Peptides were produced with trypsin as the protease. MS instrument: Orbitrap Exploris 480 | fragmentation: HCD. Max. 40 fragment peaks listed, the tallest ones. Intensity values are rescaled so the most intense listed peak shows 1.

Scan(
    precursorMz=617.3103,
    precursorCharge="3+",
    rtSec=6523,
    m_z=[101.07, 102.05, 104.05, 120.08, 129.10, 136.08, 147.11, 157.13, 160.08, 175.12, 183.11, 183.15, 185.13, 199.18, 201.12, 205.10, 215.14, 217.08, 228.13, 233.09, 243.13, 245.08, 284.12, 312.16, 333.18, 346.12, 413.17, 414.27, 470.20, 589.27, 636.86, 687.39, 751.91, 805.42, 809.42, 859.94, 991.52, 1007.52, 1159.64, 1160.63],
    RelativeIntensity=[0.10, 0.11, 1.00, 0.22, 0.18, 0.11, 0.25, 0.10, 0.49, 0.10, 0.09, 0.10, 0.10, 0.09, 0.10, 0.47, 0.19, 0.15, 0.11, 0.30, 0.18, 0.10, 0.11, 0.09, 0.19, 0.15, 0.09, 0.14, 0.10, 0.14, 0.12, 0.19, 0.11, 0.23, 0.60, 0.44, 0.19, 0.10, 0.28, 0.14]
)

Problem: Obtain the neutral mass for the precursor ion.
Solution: M = (m/z − 1.00728) × 3 = 1848.909 Da.

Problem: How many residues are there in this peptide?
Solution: Its length is 16 residues.

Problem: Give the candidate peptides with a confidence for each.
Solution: MTDETISEIDRLLGEK (confidence 0.99)

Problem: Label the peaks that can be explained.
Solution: 147.11 = y1+, 333.18 = y3+, 1159.64 = y10+, 636.86 = y11++, 687.39 = y12++, 751.91 = y13++, 809.42 = y14++, 859.94 = y15++, 233.09 = b2+, 129.10 = y1-H2O+, 205.10 = a2+, 183.11 = internal IS-H2O, 201.12 = internal IS, 215.14 = internal TI, 217.08 = internal TD, 243.13 = internal EI, 245.08 = internal DE, 346.12 = internal TDE, 102.05 = immonium E, 104.05 = immonium M